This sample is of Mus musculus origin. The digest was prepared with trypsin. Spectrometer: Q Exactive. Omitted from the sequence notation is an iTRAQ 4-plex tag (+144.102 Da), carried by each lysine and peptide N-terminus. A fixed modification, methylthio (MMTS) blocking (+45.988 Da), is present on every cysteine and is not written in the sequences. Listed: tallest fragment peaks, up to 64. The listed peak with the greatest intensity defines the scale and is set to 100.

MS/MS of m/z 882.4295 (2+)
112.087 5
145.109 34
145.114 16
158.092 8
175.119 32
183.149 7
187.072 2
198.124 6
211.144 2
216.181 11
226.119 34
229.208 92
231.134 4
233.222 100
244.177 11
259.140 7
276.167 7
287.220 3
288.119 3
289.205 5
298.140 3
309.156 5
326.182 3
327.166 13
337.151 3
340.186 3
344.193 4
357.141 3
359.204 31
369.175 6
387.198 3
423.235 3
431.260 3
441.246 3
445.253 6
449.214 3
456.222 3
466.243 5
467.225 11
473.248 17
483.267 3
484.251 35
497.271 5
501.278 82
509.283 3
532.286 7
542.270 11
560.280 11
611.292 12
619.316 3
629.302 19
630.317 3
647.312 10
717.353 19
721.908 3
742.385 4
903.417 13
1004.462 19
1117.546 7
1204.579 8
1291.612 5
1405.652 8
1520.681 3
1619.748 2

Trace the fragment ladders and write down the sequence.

Charge 2+ and m/z 882.4295 put the neutral mass of the precursor at 1762.844 Da.

y-ion series, C-terminus onward, starting at 19.018 (water plus a proton):
y1 175.119: +156.101 = R
y2 276.167: +101.048 = T
y4 501.278: +225.111 = a mass that would fit P + Q
y5 630.317: +129.039 = E
y6 717.353: +87.036 = S
y? 903.417: +186.064 = a mass that would fit W, or A + D, or E + G
y? 1004.462: +101.045 = T
y? 1117.546: +113.084 = L/I
y? 1204.579: +87.033 = S
y? 1291.612: +87.033 = S
y? 1405.652: +114.040 = N
y? 1520.681: +115.029 = D
What remains between the final y ion and the whole peptide (MH+)? 243.17 = V with the terminal +144.10

b series, N-terminal residue first, counted from a proton (1.007):
b1 244.177: +243.170 = V with the terminal +144.10
b2 359.204: +115.027 = D
b3 473.248: +114.044 = N
b4 560.280: +87.032 = S
b5 647.312: +87.032 = S

Sequence with mass gaps: VDNSSLT[186.064 Da]SE[225.111 Da]TR. Each L may be isoleucine.

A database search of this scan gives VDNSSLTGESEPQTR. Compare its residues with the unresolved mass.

186.064 = GE (calculated 186.064)
225.111 = PQ (calculated 225.111)
Peptide mass: 1762.846 Da (calculated).

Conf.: very high
Fragment ions:
112.087 imm R-NH3
145.109 tag ion
158.092 y1-NH3+
175.119 y1+
187.072 internal GE
198.124 internal PQ-CO
216.181 a1+
226.119 internal PQ
244.177 b1+
259.140 y2-NH3+
276.167 y2+
288.119 internal TGE
309.156 internal PQT-H2O
327.166 internal PQT
359.204 b2+
387.198 y3-NH3+
445.253 a3+
456.222 b3-NH3+
473.248 b3+
483.267 y4-H2O+
484.251 y4-NH3+
501.278 y4+
532.286 a4+
542.270 b4-H2O+
560.280 b4+
619.316 a5+
629.302 b5-H2O+
630.317 y5+
647.312 b5+
717.353 y6+
742.385 b6-H2O+
903.417 y8+
1004.462 y9+
1117.546 y10+
1204.579 y11+
1291.612 y12+
1405.652 y13+
1520.681 y14+